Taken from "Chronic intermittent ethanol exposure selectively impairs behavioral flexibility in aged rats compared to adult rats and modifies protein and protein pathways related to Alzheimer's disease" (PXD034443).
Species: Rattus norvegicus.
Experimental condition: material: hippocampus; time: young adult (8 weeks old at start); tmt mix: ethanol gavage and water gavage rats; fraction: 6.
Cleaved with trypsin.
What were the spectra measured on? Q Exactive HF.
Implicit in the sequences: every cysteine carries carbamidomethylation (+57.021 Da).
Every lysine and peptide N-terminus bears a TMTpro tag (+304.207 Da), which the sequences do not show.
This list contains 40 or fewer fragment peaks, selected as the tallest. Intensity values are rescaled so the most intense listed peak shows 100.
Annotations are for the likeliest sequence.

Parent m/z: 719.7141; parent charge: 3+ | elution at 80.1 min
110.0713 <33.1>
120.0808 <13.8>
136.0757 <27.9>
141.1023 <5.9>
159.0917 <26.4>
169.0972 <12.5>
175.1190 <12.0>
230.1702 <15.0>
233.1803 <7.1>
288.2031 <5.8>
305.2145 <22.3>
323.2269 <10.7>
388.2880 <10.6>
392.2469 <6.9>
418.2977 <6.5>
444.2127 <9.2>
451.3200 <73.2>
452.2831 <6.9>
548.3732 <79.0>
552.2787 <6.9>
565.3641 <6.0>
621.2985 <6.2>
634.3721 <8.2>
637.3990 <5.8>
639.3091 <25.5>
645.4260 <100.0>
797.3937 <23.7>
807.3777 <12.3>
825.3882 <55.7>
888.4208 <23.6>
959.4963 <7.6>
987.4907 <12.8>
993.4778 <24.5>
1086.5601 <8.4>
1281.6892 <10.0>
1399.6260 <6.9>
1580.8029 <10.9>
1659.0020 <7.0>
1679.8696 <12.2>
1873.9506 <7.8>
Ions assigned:
451.3200  y1 +K
548.3732  y2 +P
645.4260  y3 +P
392.2469  b1 +S
552.2787  b2 +C
639.3091  b3 +S
825.3882  b4 +W
993.4778  b6 +PA
1399.6260  b10
621.2985  b3-H2O
807.3777  b4-H2O
797.3937  a4
141.1023  internal PA-CO
169.0972  internal PA
136.0757  immonium Y
159.0917  immonium W
305.2145  cleaved tag
Likeliest peptide: SCSWPAYEGGLPPK (confident, 99%)
PTMs: only the fixed ones | Formula: C86[13C]14H151N19[15N]4O27S | Calculated mass: 2156.1222 Da | Intensity explained: 67% | Observed mass: 2156.120 Da | Termini: one end was not made by the enzyme